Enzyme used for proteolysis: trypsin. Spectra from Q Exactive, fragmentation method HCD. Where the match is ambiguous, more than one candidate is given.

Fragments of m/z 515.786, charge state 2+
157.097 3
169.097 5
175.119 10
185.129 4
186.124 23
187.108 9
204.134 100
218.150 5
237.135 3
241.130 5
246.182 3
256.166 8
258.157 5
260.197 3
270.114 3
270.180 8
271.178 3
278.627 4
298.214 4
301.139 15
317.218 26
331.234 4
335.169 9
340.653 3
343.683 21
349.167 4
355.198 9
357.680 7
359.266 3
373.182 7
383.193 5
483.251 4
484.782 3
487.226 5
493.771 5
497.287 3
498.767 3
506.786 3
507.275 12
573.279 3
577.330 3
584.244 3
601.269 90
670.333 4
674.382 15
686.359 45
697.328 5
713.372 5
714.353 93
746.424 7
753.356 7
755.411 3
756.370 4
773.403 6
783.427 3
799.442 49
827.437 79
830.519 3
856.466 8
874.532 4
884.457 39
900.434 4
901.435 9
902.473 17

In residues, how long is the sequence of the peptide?
9 residues long.

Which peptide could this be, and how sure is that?
1) TRDNNLLGK | 0.99

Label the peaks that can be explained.
186.124 y2-H2O, 187.108 y2-NH3, 204.134 y2, 241.130 b2-NH3, 258.157 b2, 301.139 b5++, 317.218 y3, 349.167 b6-NH3++, 357.680 b6++, 373.182 b3, 487.226 b4, 507.275 p-NH3++, 584.244 b5-NH3, 601.269 b5, 686.359 a6, 697.328 b6-NH3, 714.353 b6, 755.411 y7-H2O, 799.442 a7, 827.437 b7, 856.466 a8, 884.457 b8

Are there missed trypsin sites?
Number missed: 1, directly after R2.